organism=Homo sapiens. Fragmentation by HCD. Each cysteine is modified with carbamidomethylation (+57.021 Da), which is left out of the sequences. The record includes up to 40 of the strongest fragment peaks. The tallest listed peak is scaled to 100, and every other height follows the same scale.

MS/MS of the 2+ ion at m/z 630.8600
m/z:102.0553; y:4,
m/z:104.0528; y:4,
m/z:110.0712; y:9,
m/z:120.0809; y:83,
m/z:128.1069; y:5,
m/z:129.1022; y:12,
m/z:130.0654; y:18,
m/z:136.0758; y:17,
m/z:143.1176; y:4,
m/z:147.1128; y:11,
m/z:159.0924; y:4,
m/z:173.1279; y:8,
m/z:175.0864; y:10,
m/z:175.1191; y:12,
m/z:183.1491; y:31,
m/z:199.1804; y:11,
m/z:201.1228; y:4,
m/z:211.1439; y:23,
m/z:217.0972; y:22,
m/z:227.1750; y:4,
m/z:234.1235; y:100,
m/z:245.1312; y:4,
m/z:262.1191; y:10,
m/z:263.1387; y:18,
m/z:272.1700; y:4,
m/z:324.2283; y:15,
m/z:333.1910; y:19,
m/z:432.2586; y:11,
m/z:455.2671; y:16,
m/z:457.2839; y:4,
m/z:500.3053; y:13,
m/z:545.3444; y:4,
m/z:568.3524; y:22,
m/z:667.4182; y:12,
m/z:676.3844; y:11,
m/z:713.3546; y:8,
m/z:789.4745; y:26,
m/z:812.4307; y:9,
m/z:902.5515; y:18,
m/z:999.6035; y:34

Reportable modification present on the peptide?
No reportable modification.

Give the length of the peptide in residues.
Its length is 10 residues.

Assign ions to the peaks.
imm(M) (104.05), imm(F) (120.08), y1-H2O (129.10), y1 (147.11), imm(W) (159.09), int PL-CO (183.15), int LL-CO (199.18), int PL (211.14), int LL (227.18), a2 (234.12), int LM (245.13), b2 (262.12), int PLL (324.23), y2 (333.19), y3 (432.26), int PLLM (455.27), int LMLV (457.28), y8^2+ (500.31), y4 (545.34), int PLLML (568.35), int PLLMLV (667.42), y5 (676.38), y6 (789.47), b7-NH3 (812.43), y7 (902.55), y8 (999.60)

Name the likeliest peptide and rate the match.
- NFPLLMLVWK (0.99)